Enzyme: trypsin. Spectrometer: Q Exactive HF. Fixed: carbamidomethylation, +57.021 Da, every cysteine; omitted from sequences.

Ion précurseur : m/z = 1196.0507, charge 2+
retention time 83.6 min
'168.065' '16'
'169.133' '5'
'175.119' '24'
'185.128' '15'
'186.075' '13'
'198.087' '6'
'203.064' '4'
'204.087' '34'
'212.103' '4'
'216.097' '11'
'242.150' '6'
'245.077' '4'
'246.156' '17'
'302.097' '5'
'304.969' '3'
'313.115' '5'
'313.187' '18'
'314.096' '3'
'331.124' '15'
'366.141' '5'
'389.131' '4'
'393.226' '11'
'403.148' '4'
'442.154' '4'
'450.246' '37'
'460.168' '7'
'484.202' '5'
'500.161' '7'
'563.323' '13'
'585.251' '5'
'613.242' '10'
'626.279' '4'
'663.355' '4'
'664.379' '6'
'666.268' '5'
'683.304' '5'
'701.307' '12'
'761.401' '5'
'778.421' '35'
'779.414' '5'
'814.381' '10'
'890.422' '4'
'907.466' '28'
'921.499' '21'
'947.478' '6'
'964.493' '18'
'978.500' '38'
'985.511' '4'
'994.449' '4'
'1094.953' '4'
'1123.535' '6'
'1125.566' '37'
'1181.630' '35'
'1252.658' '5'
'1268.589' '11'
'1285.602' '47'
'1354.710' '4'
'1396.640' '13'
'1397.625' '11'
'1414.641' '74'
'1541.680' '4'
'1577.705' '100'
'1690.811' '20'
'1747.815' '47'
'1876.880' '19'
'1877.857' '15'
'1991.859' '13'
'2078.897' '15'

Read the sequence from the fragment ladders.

The 2+ precursor at m/z 1196.0507 corresponds to a neutral mass of 2390.087 Da.

y-ion series, C-terminus onward, starting at 19.018 (water plus a proton):
y1 175.119: +156.101 = R
y2 246.156: +71.037 = A
y3 393.226: +147.070 = F
y4 450.246: +57.020 = G
y5 563.323: +113.077 = L/I
y6 664.379: +101.056 = T
y7 778.421: +114.042 = N
y8 907.466: +129.045 = E
y9 978.500: +71.034 = A
y10 1125.566: +147.066 = F
y11 1285.602: +160.036 = C(+57.02)
y12 1414.641: +129.039 = E
y13 1577.705: +163.064 = Y
y15 1747.815: +170.110 = a gap that could be A + V, or G + L/I
y? 2078.897: +331.082 = an unread stretch
Going from the last y ion to the whole peptide (MH+): 312.20 = tentatively R + R

Here is the b series, read from the N-terminus and starting from a proton (1.007):
b2 185.128: +184.121 = a gap that could be A + L/I
b3 313.187: +128.059 = Q
b? 701.307: +388.120 = an unread stretch
b? 814.381: +113.074 = L/I

Joining the ladders at b 701.307 and y 1747.815: 57.02 = G

Partial sequence: (184.121 Da)Q(331.082 Da)GLYECFAENTLGFAR. L is written for L/I.

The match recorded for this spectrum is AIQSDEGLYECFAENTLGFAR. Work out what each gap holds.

AI accounts for the 184.121 gap (calc. 184.121).
SDE accounts for the 331.082 gap (calc. 331.102).
The whole peptide comes to 2390.085 Da, against 2390.087 measured.

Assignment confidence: firm, 99%
Peak identities:
y1 175.12
b2 185.13
int QS-H2O 198.09
int SD 203.06
int QS 216.10
int IQ 242.15
int DE 245.08
y2 246.16
int DEG 302.10
int QSD-H2O 313.12
b3 313.19
int QSD 331.12
int SDEG 389.13
y3 393.23
y4 450.25
int QSDE 460.17
y5 563.32
b6-H2O 626.28
y6 664.38
b7-H2O 683.30
b7 701.31
y7-NH3 761.40
y7 778.42
b8 814.38
y8-NH3 890.42
y8 907.47
y9 978.50
y10 1125.57
y11-NH3 1268.59
y11 1285.60
y12-H2O 1396.64
y12-NH3 1397.63
y12 1414.64
y13 1577.71
y14 1690.81
y15 1747.82
y16 1876.88
y17 1991.86
y18 2078.90